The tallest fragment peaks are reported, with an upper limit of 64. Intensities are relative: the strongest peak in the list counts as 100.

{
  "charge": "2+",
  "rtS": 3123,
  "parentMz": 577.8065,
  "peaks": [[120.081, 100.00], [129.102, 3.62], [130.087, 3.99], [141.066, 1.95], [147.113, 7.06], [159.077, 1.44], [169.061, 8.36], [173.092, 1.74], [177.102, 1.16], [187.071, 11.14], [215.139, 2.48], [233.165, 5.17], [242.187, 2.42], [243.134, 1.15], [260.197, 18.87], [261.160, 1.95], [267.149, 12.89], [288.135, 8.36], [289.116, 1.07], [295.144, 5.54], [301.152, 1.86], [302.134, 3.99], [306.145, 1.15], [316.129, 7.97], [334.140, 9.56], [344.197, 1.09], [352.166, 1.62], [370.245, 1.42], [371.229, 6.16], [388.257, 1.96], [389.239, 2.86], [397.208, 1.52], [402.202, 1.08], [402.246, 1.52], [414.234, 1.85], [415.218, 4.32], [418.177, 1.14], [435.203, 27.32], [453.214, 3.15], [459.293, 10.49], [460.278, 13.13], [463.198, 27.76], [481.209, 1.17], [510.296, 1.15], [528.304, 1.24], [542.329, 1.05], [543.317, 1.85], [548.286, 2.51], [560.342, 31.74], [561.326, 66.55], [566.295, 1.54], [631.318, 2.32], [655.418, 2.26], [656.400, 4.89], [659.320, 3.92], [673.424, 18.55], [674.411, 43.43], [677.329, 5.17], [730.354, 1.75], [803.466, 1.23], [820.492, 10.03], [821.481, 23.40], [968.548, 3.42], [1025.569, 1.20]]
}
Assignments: 147.113 [y1], 260.197 [y2], 389.239 [y3], 460.278 [y4], 561.326 [y5], 674.411 [y6], 821.481 [y7], 968.548 [y8], 1025.569 [y9], 187.071 [b2], 334.140 [b3], 481.209 [b4], 129.102 [y1-H2O], 130.087 [y1-NH3], 242.187 [y2-H2O], 371.229 [y3-H2O], 543.317 [y5-H2O], 656.400 [y6-H2O], 803.466 [y7-H2O], 169.061 [b2-H2O], 316.129 [b3-H2O], 463.198 [b4-H2O], 677.329 [b6-H2O], 159.077 [a2], 306.145 [a3], 453.214 [a4], 173.092 [int TA], 215.139 [int LT], 233.165 [int FL-CO], 243.134 [int Q(deam)L], 261.160 [int FL], 267.149 [int FF-CO], 295.144 [int FF], 302.134 [int TAQ(deam)], 352.166 [int GFF], 415.218 [int LTAQ(deam)], 120.081 [imm(F)]
Sequence: EGFFLTAQ(deam)LK
Confidence: 0.99
PTMs: deamidation on Q8
Formula: C55H83N11O16
Calculated mass: 1153.6019 Da
Precursor mass error: -3.0 ppm
Protein match: Thrombospondin-2 (THBS2, P35442)
Species: Homo sapiens
Residues whose order the peaks leave open: none

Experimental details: The biological source of the sample is Homo sapiens. Protease: trypsin. Fragmentation type: HCD.